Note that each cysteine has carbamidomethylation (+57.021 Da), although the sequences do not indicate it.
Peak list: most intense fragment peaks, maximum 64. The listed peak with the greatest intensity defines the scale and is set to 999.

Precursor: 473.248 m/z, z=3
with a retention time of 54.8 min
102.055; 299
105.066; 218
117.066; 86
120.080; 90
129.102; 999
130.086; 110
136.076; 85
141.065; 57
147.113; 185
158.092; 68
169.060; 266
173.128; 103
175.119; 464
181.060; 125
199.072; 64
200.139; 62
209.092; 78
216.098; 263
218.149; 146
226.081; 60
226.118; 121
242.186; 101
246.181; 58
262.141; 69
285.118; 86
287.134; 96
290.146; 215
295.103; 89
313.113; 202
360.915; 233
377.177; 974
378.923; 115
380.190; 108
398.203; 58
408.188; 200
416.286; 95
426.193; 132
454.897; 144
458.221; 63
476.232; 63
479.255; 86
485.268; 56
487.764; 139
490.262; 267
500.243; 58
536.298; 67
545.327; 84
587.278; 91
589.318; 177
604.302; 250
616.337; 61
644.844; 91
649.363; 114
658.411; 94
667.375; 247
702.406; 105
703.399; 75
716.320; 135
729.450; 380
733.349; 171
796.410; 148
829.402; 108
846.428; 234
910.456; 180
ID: EGGSLKLENLSDR [secure]
PTMs: none
Formula: C58H100N18O23
Monoisotopic mass: 1416.7209 Da
Backbone bonds with an ion: 10 of 12
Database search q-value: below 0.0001
Protein: Anti-sigma factor antagonist (BATR1942_21095, A0ABM5M601)
Residues: 72-84
Residues whose order the peaks leave open: G3-L5
Annotation: 377.177 = y3, 175.119 = y1, 102.055 = a1, 490.262 = y4, 169.060 = b2-H2O, 216.098 = a3, 604.302 = y5, 667.375 = b7-H2O, 846.428 = y7, 290.146 = y2, 313.113 = b4-H2O, 910.456 = b9-H2O, 733.349 = y6, 796.410 = b8-H2O, 487.764 = y8++, 716.320 = y6-NH3, 426.193 = b5-H2O, 829.402 = y7-NH3, 242.186 = internal LK, 644.844 = y12++, 587.278 = y5-NH3, 479.255 = y8-NH3++, 158.092 = y1-NH3, 616.337 = y11++, 226.081 = b3-H2O, 485.268 = internal KLEN

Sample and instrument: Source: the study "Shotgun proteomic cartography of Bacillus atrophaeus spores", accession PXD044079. This sample is of Bacillus atrophaeus ATCC 9372 origin. Sample details: strain: ATCC 9372; material: spores; extract: SDS-PAGE single band, trypsin digest. Digested with trypsin. Analysis was carried out on Q Exactive HF.